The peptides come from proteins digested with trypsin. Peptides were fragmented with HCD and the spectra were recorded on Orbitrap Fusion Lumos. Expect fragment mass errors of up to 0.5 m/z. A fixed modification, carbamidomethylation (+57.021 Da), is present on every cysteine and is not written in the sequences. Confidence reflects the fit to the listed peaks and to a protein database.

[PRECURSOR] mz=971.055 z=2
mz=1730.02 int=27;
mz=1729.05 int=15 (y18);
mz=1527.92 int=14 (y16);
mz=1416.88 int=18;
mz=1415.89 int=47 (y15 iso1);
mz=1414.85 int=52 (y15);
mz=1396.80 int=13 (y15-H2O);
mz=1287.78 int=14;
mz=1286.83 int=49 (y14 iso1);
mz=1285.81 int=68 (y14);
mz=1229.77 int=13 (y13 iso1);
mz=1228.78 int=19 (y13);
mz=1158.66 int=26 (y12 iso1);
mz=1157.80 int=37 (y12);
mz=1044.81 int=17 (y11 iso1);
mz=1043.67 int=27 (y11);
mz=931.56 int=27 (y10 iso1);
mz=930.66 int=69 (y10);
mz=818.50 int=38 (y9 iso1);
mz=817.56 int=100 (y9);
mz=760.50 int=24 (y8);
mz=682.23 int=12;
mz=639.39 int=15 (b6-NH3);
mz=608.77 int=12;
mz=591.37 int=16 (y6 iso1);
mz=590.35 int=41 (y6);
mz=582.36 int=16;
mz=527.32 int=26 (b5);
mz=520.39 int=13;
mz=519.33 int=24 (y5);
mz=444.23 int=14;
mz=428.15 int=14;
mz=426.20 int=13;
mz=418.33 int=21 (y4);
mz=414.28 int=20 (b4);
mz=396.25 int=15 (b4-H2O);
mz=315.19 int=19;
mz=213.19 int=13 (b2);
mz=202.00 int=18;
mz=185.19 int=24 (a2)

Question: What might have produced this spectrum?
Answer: IVSNLEGANLLGGIATSLAK
Confidence in the match: very strong

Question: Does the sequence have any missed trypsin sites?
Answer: Missed sites: 0.

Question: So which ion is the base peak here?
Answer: Identity of m/z 817.56: y9 - the last 9 residues (GGIATSLAK), charge 1+.

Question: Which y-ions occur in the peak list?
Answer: y4, y5, y6, y8, y9, y10, y11, y12, y13, y14, y15, y16 and y18.

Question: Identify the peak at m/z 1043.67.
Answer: m/z 1043.67 is labelled y11, which refers to the last 11 residues (LLGGIATSLAK), charge 1+.